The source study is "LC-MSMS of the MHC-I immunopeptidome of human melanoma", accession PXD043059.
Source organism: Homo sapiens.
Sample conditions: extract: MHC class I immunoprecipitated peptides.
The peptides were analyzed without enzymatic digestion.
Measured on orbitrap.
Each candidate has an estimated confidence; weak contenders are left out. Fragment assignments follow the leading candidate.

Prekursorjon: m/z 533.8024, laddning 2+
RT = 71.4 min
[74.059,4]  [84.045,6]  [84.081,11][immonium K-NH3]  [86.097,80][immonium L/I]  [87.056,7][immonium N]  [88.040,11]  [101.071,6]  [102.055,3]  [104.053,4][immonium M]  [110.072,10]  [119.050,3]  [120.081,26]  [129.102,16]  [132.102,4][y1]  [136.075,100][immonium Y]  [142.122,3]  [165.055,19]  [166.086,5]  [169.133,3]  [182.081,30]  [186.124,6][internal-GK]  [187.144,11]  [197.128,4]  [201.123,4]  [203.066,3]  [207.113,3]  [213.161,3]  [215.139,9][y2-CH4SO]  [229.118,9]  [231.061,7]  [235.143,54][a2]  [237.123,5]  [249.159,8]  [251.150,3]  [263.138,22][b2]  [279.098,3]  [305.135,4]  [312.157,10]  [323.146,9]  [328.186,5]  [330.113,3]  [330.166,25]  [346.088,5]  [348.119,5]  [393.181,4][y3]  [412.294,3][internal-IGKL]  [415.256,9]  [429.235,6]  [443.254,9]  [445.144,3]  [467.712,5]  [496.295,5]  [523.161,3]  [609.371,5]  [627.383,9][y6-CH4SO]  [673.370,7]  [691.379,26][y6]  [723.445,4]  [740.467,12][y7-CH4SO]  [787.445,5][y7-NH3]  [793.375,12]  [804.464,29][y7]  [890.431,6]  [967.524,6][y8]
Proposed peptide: VYIGKLNM(+15.99)I (0.99)
Modifications: oxidation on M8
Molecular formula: C49H83N11O13S
Calculated monoisotopic mass: 1065.5893 Da
Precursor mass error: +0.9 ppm
Explained intensity: 53%
Backbone bonds with an ion: 5 of 8
Protein: Exportin-1 (XPO1, O14980)
Protein positions: 125-133
Taxon: Homo sapiens
Neutral mass: 1065.590 Da
Stretches of unproven order: G4-L6, N7-M8